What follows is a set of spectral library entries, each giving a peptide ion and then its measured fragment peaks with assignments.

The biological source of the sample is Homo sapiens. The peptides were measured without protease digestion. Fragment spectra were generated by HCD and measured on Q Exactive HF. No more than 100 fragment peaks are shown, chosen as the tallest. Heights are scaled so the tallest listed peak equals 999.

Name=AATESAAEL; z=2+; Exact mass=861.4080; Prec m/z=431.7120
m/z | Relative intensity | Ion
60.045 | 28 | immonium S
70.066 | 164 | 
72.082 | 106 | 
73.048 | 102 | 
74.061 | 62 | immonium T
84.045 | 104 | immonium E-H2O
84.081 | 139 | 
86.097 | 958 | immonium L/I
86.100 | 34 | 
91.058 | 281 | 
93.055 | 36 | 
102.056 | 331 | immonium E
110.072 | 57 | 
115.087 | 158 | a2
120.081 | 112 | 
129.103 | 348 | 
130.050 | 44 | 
132.102 | 999 | y1
133.086 | 28 | 
136.076 | 57 | 
143.082 | 171 | b2
143.118 | 28 | 
149.045 | 60 | 
150.044 | 30 | 
155.082 | 37 | 
157.134 | 24 | 
159.077 | 25 | 
167.056 | 88 | 
169.053 | 61 | 
173.093 | 72 | 
183.150 | 61 | 
185.166 | 40 | 
189.088 | 31 | 
197.129 | 156 | 
201.087 | 153 | 
201.124 | 38 | 
211.145 | 27 | 
211.583 | 151 | 
212.103 | 29 | internal SAA-H2O
213.087 | 42 | 
213.160 | 45 | 
218.151 | 29 | 
219.134 | 55 | 
225.124 | 29 | 
226.119 | 68 | b3-H2O
230.114 | 53 | internal SAA
231.098 | 53 | 
243.134 | 418 | y2-H2O
244.129 | 41 | b3
249.160 | 24 | 
261.144 | 44 | y2
270.108 | 32 | internal ESA-H2O
272.125 | 48 | internal AAE
283.140 | 46 | 
283.176 | 48 | 
284.125 | 26 | 
288.119 | 27 | internal ESA
291.144 | 77 | 
301.164 | 36 | 
313.151 | 30 | 
314.135 | 26 | 
318.130 | 31 | internal TES
330.665 | 92 | 
339.670 | 424 | 
341.146 | 70 | 
341.802 | 24 | 
342.019 | 31 | 
343.016 | 147 | 
344.976 | 201 | 
351.915 | 26 | 
354.179 | 32 | 
355.162 | 50 | b4-H2O
359.029 | 161 | 
359.157 | 71 | internal ESAA
360.029 | 161 | 
361.026 | 738 | 
365.205 | 43 | 
366.178 | 39 | 
371.157 | 81 | 
373.173 | 37 | b4
373.209 | 29 | 
382.216 | 47 | 
384.189 | 36 | 
396.242 | 38 | 
412.184 | 35 | 
415.037 | 42 | 
416.039 | 54 | 
424.183 | 51 | 
442.193 | 115 | b5-H2O
495.222 | 88 | 
513.232 | 145 | b6-H2O
531.241 | 42 | b6
546.305 | 37 | 
566.258 | 26 | 
581.278 | 81 | 
584.268 | 108 | b7-H2O
602.278 | 33 | b7
617.379 | 41 | 
642.273 | 27 | 
645.373 | 64 | 
Est. probability: 99%

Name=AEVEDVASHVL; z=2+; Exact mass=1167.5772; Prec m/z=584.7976
m/z | Relative intensity | Ion
84.045 | 139 | immonium E-H2O
84.081 | 555 | 
86.097 | 389 | immonium L/I
101.072 | 49 | 
102.056 | 173 | immonium E
110.072 | 294 | immonium H
112.087 | 26 | 
115.087 | 33 | 
120.081 | 319 | 
124.040 | 22 | 
129.103 | 732 | 
130.050 | 25 | 
132.102 | 65 | y1
133.043 | 295 | 
136.076 | 65 | 
141.066 | 132 | 
141.102 | 29 | 
143.118 | 40 | 
155.082 | 146 | 
155.118 | 22 | 
157.097 | 35 | 
157.109 | 24 | 
159.077 | 211 | 
166.087 | 358 | 
169.098 | 30 | 
171.113 | 40 | 
173.092 | 521 | a2
181.098 | 35 | 
183.113 | 46 | 
185.093 | 85 | 
187.072 | 176 | 
199.108 | 57 | 
200.140 | 41 | 
201.087 | 999 | b2
201.124 | 205 | 
204.098 | 25 | 
211.108 | 30 | 
219.134 | 40 | 
225.098 | 76 | 
226.155 | 83 | 
227.103 | 54 | 
229.119 | 169 | 
231.124 | 26 | 
237.135 | 82 | 
245.077 | 27 | 
265.155 | 67 | 
272.161 | 22 | a3
278.125 | 28 | internal ASH-H2O
280.166 | 28 | 
296.136 | 93 | internal ASH
298.176 | 46 | 
300.156 | 111 | b3
302.164 | 22 | 
316.187 | 192 | 
324.167 | 64 | internal SHV
344.146 | 103 | internal VED
347.102 | 40 | 
351.164 | 28 | 
360.169 | 53 | 
368.230 | 126 | y3
395.205 | 92 | internal VASH
409.704 | 31 | 
455.262 | 92 | y4
463.256 | 42 | 
494.272 | 36 | 
510.232 | 69 | 
512.247 | 55 | 
521.228 | 35 | 
526.299 | 148 | y5
560.972 | 41 | 
561.310 | 32 | 
609.300 | 96 | 
611.280 | 30 | 
619.359 | 57 | 
621.264 | 47 | 
625.325 | 31 | 
625.368 | 64 | y6
626.330 | 69 | 
639.274 | 71 | 
707.295 | 75 | 
710.346 | 39 | 
719.332 | 59 | 
720.333 | 70 | 
738.342 | 123 | 
740.394 | 138 | y7
766.424 | 51 | 
790.403 | 27 | 
818.400 | 69 | 
823.446 | 227 | 
837.409 | 49 | 
851.427 | 80 | y8-H2O
852.430 | 169 | 
869.438 | 143 | y8
877.402 | 25 | 
887.382 | 25 | 
905.395 | 50 | 
968.506 | 73 | y9
976.469 | 68 | 
983.479 | 138 | 
1004.464 | 49 | 
Est. probability: 99%

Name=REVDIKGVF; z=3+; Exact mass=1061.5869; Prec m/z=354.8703
m/z | Relative intensity | Ion
84.081 | 62 | immonium K-NH3
86.097 | 52 | immonium L/I
88.040 | 15 | immonium D
88.765 | 22 | 
88.769 | 15 | 
91.058 | 398 | 
93.037 | 10 | 
103.039 | 16 | 
120.081 | 237 | immonium F
129.103 | 103 | 
141.102 | 17 | 
157.098 | 11 | 
166.087 | 112 | y1
211.790 | 23 | 
217.132 | 14 | 
266.999 | 35 | 
268.979 | 96 | 
285.010 | 999 | 
285.193 | 12 | internal KGV
286.151 | 36 | b2
303.021 | 109 | 
339.039 | 31 | 
339.863 | 29 | 
357.225 | 10 | a3
373.081 | 165 | 
385.220 | 20 | b3
390.722 | 38 | b7-H2O++
399.727 | 40 | b7++
435.264 | 34 | 
449.261 | 12 | b8++
450.272 | 24 | y4
500.247 | 96 | b4
613.330 | 23 | b5
630.358 | 50 | 
741.426 | 17 | b6
Est. probability: 99%

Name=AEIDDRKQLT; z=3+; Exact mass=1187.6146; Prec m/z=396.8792
m/z | Relative intensity | Ion
84.045 | 143 | immonium E-H2O
84.081 | 192 | immonium K-NH3
86.097 | 999 | immonium L/I
86.100 | 37 | 
101.072 | 84 | immonium Q
102.056 | 449 | y1-H2O
102.059 | 35 | 
110.060 | 34 | 
110.072 | 125 | 
116.071 | 95 | 
120.066 | 155 | y1
120.081 | 67 | 
129.103 | 267 | 
132.102 | 49 | 
136.076 | 49 | 
138.055 | 32 | 
154.087 | 55 | 
155.082 | 313 | 
159.113 | 61 | 
173.092 | 971 | a2
187.144 | 38 | 
195.114 | 31 | 
197.129 | 293 | 
199.181 | 49 | 
201.087 | 399 | b2
201.124 | 65 | internal ID-CO
211.660 | 194 | 
214.156 | 33 | 
215.139 | 339 | y2-H2O
225.124 | 38 | internal EI-H2O
226.155 | 38 | 
229.119 | 70 | internal ID
233.150 | 129 | y2
240.134 | 44 | 
243.134 | 36 | internal EI
249.679 | 54 | 
259.872 | 73 | 
260.198 | 76 | 
264.649 | 44 | 
266.162 | 33 | 
292.151 | 32 | 
301.034 | 36 | 
301.169 | 42 | 
302.857 | 47 | 
307.193 | 151 | 
321.191 | 93 | 
323.207 | 66 | y5++
324.804 | 57 | 
325.811 | 102 | 
326.172 | 91 | 
352.773 | 55 | 
352.992 | 101 | 
354.202 | 86 | 
356.201 | 45 | 
364.707 | 56 | 
368.769 | 63 | 
369.699 | 97 | 
371.003 | 97 | 
371.715 | 42 | y6-H2O++
372.207 | 46 | y6-NH3++
373.863 | 99 | 
378.703 | 249 | 
379.730 | 51 | 
380.719 | 310 | y6++
382.956 | 43 | 
399.736 | 61 | 
400.232 | 57 | internal DRK
402.247 | 48 | 
421.249 | 265 | 
425.213 | 95 | 
434.219 | 142 | 
435.247 | 260 | 
438.235 | 242 | y7++
443.226 | 42 | 
444.251 | 72 | 
463.776 | 44 | 
476.765 | 151 | 
478.267 | 39 | 
485.771 | 115 | y8-H2O++
486.264 | 91 | y8-NH3++
486.788 | 109 | 
490.762 | 129 | 
494.775 | 562 | y8++
499.767 | 89 | 
515.260 | 33 | internal DDRK
528.292 | 39 | internal DRKQ
550.290 | 156 | y9-H2O++
559.296 | 134 | y9++
625.304 | 33 | 
628.344 | 65 | 
641.372 | 69 | 
643.317 | 65 | 
645.407 | 42 | y5
728.405 | 34 | 
739.377 | 94 | 
756.401 | 385 | 
760.434 | 95 | y6
857.445 | 40 | y7-H2O
867.436 | 37 | 
875.459 | 295 | y7
Est. probability: 99%